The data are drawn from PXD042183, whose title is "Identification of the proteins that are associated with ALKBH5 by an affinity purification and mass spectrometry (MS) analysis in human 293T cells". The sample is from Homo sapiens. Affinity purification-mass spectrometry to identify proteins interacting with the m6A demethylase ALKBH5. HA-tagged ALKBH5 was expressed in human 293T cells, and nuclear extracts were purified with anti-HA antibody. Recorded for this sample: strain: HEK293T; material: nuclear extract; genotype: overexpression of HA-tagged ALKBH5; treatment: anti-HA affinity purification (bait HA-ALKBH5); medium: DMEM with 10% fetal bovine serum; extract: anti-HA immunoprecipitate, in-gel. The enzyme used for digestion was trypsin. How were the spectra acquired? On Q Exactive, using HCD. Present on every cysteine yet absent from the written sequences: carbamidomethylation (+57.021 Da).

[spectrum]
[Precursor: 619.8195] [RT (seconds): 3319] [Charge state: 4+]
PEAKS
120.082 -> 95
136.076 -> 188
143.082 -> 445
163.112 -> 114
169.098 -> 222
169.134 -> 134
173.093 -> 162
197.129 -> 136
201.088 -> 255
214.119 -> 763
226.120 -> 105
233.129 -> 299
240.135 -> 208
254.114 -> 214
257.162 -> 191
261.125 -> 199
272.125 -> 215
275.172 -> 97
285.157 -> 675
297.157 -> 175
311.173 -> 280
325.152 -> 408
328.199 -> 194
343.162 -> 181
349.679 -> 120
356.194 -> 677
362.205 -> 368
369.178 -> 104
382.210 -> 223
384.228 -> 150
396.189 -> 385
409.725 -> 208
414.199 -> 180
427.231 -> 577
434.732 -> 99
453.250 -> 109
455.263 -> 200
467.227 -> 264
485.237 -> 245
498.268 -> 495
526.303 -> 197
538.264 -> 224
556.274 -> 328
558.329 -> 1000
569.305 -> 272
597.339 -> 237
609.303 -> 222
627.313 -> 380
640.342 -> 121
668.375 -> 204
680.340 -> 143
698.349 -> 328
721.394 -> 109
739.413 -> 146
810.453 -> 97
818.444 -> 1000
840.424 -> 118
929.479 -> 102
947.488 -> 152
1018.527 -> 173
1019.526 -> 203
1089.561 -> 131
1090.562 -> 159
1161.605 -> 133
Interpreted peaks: nothing assigned
Top candidate: no peptide assigned
Precursor neutral mass: 2475.249 Da